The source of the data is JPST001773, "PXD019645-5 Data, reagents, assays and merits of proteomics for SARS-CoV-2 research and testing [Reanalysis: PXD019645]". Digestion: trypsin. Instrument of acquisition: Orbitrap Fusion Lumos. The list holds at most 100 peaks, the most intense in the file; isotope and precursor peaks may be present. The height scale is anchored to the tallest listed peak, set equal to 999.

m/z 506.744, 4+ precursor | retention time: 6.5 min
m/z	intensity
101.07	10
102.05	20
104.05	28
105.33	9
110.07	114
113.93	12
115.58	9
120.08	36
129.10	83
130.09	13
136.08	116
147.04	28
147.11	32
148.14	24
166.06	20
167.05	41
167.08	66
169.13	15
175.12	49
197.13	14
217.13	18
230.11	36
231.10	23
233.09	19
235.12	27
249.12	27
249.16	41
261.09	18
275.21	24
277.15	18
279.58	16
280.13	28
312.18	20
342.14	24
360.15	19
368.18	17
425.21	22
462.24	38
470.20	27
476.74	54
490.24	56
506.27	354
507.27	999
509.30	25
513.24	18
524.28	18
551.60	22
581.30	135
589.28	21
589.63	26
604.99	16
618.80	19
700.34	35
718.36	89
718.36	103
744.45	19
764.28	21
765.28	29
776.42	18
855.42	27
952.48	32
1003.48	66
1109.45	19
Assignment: QMLDHFQATPHHGVYSR
Confidence in the match: very strong
Mods: none; Molecular formula: C89H130N28O25S; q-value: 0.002; Precursor neutral mass: 2022.947 Da
Fragment assignments: y1 = 175.12, y3 = 425.21, y4 = 524.28, y5 = 581.30, y6 = 718.36, y7 = 855.42, y8 = 952.48, y8++ = 476.74, y12++ = 700.34, y4-H2O = 506.27, b4-H2O = 470.20, a1 = 101.07, int(LDHF) = 513.24, immonium M = 104.05, immonium H = 110.07, immonium F = 120.08, immonium Y = 136.08